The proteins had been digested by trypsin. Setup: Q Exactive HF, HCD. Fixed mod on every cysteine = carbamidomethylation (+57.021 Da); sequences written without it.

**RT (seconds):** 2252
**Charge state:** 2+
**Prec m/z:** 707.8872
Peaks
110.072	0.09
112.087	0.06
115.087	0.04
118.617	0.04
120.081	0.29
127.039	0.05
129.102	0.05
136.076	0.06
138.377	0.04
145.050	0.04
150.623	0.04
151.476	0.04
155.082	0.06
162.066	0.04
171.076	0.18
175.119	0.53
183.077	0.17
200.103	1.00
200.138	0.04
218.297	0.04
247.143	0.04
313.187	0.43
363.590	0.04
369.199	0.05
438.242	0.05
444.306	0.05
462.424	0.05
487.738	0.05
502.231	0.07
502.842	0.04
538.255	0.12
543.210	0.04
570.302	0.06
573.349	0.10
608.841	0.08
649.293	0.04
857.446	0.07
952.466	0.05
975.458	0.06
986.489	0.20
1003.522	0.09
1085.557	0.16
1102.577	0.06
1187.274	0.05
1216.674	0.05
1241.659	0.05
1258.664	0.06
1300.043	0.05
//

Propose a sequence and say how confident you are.
AQLVEATEELRR
Confidence in the match: 99%
Next best: none close

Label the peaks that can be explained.
112.09 = R-NH3 immonium; 175.12 = y1; 183.08 = b2-NH3; 200.10 = b2; 313.19 = b3; 444.31 = y3; 573.35 = y4; 857.45 = y7-NH3; 986.49 = y8-NH3; 1003.52 = y8; 1085.56 = y9-NH3; 1102.58 = y9

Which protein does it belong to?
Laminin subunit beta-2 (LAMB2, P55268), residues 1256 to 1267.

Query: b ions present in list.
b2 and b3.